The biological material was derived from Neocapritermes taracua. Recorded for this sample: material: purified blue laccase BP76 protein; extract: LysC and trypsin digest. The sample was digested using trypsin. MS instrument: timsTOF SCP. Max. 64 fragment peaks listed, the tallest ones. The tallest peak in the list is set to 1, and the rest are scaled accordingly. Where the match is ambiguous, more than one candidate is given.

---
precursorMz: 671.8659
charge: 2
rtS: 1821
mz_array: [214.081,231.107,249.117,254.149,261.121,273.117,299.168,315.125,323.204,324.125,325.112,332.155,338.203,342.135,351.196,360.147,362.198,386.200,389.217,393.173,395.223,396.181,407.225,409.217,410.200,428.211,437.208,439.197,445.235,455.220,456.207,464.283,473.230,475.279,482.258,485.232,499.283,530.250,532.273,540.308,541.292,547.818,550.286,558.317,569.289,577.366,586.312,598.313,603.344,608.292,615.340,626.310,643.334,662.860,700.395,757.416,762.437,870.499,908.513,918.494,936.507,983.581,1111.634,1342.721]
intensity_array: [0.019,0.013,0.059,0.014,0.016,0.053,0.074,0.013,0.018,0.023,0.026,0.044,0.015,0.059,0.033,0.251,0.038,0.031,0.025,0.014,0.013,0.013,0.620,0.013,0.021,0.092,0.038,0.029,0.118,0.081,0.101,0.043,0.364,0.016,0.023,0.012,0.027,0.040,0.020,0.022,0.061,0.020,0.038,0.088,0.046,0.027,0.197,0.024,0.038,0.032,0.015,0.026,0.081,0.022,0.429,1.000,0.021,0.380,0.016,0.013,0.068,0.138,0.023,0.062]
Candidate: SSGQLIGPPVPYK [secure, 99%]
Backbone bonds with an ion: 7 of 12
Precursor neutral mass: 1341.717 Da
Assigned peaks:
| m/z | ion |
|---|---|
| 214.081 | b3-H2O+ |
| 261.121 | int(PY) |
| 273.117 | int(SGQ) |
| 299.168 | int(GQL) |
| 332.155 | a4+ |
| 342.135 | b4-H2O+ |
| 351.196 | int(GPPV) |
| 360.147 | b4+ |
| 386.200 | int(SGQL) |
| 389.217 | y3-H2O+ |
| 407.225 | y3+ |
| 445.235 | a5+ |
| 455.220 | b5-H2O+ |
| 456.207 | b5-NH3+ |
| 473.230 | b5+ |
| 558.317 | a6+ |
| 569.289 | b6-NH3+ |
| 586.312 | b6+ |
| 603.344 | y5+ |
| 615.340 | a7+ |
| 626.310 | b7-NH3+ |
| 643.334 | b7+ |
| 662.860 | p-H2O++ |
| 700.395 | y6+ |
| 757.416 | y7+ |
| 870.499 | y8+ |
| 908.513 | a10+ |
| 918.494 | b10-H2O+ |
| 936.507 | b10+ |
| 983.581 | y9+ |
| 1111.634 | y10+ |
| 1342.721 | p+ |